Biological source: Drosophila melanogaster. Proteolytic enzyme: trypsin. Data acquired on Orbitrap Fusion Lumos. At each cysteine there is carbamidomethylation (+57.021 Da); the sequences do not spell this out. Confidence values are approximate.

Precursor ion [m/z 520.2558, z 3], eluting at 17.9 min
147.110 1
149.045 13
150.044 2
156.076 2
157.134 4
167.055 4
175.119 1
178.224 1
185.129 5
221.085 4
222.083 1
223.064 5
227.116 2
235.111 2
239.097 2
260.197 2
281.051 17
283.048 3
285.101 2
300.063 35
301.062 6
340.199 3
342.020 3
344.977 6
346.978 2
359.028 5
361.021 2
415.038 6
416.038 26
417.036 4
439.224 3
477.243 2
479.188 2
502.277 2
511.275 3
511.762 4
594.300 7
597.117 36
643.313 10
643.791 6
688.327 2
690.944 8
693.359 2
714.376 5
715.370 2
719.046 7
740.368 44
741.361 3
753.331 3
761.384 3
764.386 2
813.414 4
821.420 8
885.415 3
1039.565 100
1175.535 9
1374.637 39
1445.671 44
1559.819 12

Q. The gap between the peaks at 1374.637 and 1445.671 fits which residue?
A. They sit 71.034 apart, and that matches alanine (A) (residue mass 71.037).

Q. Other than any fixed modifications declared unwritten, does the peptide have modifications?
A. No modification to report.

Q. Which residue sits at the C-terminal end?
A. Arginine, written R.

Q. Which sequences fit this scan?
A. IAAQCGHGAVGAYQR
Reliability: high, 90%

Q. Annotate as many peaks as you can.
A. 1445.67 = y14+, 1374.64 = y13+, 1175.54 = y11+, 821.42 = y8+, 594.30 = y5+, 643.79 = y12-NH3++, 185.13 = b2+, 157.13 = a2+, 693.36 = y6+, 175.12 = y1+

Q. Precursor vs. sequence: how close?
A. Taking 520.2563 as the calculated m/z, the error equals -0.9 ppm.

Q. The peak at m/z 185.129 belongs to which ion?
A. m/z 185.129 is assigned as b2+, that is, the first 2 residues (IA), charge 1+.